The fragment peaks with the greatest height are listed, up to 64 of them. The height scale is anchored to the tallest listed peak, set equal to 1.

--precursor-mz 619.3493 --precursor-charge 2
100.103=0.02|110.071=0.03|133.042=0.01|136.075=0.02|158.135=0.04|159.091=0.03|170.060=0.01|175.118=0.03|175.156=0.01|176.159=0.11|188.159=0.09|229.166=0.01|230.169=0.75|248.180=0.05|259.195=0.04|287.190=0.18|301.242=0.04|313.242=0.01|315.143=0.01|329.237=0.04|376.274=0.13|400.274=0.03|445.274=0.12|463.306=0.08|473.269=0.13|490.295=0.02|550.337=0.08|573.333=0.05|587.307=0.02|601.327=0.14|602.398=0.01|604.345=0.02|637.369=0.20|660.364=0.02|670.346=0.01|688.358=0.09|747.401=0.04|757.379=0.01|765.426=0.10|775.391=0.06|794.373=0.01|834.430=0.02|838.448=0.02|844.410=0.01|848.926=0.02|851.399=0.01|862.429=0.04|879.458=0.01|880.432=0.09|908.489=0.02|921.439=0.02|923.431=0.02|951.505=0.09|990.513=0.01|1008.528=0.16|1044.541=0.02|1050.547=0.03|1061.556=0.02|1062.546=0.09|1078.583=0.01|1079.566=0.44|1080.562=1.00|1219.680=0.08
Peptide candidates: {"[+229.1629]-GWQSSSK[+229.1629]": 0.99}
Modified residues: a TMT 6/10/11-plex tag on the N-terminus and a TMT 6/10/11-plex tag on K7 | Formula: C49[13C]8H90N12[15N]2O16 | Theoretical neutral mass: 1236.6868 Da | Precursor mass error: -2.2 ppm | Taxon: Nematostella vectensis
What each peak is: 230.169 [tag ion] | 637.369 [y4] | 287.190 [b1] | 601.327 [b3] | 473.269 [b2] | 376.274 [y1] | 445.274 [a2] | 765.426 [y5] | 951.505 [y6] | 688.358 [b4] | 550.337 [y3] | 463.306 [y2] | 775.391 [b5] | 573.333 [a3] | 862.429 [b6] | 259.195 [a1] | 159.091 [Imm-W] | 660.364 [a4] | 834.430 [a6] | 757.379 [b5-H2O] | 670.346 [b4-H2O] | 844.410 [b6-H2O]

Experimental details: The sample under study is from Nematostella vectensis. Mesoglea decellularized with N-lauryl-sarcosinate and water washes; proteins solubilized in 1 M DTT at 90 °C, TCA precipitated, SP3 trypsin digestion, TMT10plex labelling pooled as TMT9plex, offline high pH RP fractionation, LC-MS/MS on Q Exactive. Recorded for this sample: material: decellularized mesoglea (extracellular matrix). Protein digestion was performed with trypsin. Measured on Q Exactive.